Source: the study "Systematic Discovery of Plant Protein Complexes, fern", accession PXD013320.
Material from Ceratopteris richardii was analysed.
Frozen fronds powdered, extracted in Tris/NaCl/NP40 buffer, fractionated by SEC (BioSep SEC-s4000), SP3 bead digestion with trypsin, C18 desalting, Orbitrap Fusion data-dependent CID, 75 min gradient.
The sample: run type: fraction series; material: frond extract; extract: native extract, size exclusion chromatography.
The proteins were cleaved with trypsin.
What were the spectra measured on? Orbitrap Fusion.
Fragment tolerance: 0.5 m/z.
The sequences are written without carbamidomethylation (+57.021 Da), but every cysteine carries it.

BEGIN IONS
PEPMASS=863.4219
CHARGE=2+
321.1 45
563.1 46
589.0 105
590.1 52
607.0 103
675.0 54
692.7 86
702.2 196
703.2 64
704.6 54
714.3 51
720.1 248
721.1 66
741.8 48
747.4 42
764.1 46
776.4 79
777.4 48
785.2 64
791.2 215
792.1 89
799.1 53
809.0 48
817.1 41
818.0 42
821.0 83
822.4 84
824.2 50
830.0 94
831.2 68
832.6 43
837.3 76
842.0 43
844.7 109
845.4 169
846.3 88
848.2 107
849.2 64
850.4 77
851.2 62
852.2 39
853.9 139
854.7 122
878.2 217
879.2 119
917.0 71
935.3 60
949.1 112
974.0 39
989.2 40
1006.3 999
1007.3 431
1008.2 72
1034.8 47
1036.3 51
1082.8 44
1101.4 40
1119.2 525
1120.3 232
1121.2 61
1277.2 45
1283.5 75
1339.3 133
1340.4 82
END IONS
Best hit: VGETGYIGASPMLESSK
Probability correct: 99%
Close rivals: n/a
Elemental formula: C74H120N18O27S
Theoretical neutral mass: 1724.8291 Da
Error: +0.1 ppm
Source protein: Desiccation-related protein PCC13-62 (KP509_19G026400, A0A8T2SIP3)
Residues: 176-192
Protein's organism: Ceratopteris richardii
Cleavage: one end was not made by the enzyme
Order not shown by the fragments: V1-G2, E3-T4, G5-Y6, P11-M12, L13-E14, S15-K17
Ions assigned:
y3: 321.1
y5: 563.1
b6-H2O: 589.0
b6-H2O isotope: 590.1
b6: 607.0
b7-H2O: 702.2
b7-H2O isotope: 703.2
b7: 720.1
b7 isotope: 721.1
y15++: 785.2
y7: 791.2
y7 isotope: 792.1
b9: 848.2
b9 isotope: 849.2
y8: 878.2
y8 isotope: 879.2
b10: 935.3
y9: 949.1
y10-NH3: 989.2
y10: 1006.3
y10 isotope: 1007.3
y11-H2O: 1101.4
y11: 1119.2
y11 isotope: 1120.3
y13: 1339.3
y13 isotope: 1340.4